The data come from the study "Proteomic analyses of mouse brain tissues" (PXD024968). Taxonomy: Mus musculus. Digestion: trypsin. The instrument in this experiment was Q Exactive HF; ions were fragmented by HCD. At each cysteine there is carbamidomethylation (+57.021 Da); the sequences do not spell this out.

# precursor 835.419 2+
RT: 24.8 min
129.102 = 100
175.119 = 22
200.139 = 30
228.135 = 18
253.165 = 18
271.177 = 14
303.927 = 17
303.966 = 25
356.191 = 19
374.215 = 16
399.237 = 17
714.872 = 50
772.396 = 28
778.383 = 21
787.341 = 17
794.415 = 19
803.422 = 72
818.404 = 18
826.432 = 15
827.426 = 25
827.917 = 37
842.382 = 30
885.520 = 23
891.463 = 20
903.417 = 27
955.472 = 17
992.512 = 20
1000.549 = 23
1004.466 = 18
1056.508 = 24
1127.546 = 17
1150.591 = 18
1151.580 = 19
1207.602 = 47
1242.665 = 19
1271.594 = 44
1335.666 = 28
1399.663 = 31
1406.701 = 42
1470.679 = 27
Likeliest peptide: AKAGAGSATLSM[Oxidation]AYAGAR, 0.99
PTMs: oxidation on M12 | Bonds covered: 9 of 17 | Protein match: Malate dehydrogenase, mitochondrial (Mdh2, P08249) | Measured neutral mass: 1668.823 Da
Fragment annotation: 175.119 (y(1)), 200.139 (b(2)), 253.165 (b(3)-H2O), 271.177 (b(3)), 374.215 (y(4)), 399.237 (b(5)), 778.383 (y(8)-CH4SO), 803.422 (precursor-CH4SO 2+), 842.382 (y(8)), 891.463 (y(9)-CH4SO), 955.472 (y(9)), 992.512 (y(10)-CH4SO), 1056.508 (y(10)), 1127.546 (y(11)), 1150.591 (y(12)-CH4SO), 1207.602 (y(13)-CH4SO), 1271.594 (y(13)), 1335.666 (y(15)-CH4SO), 1399.663 (y(15)), 1406.701 (y(16)-CH4SO), 1470.679 (y(16))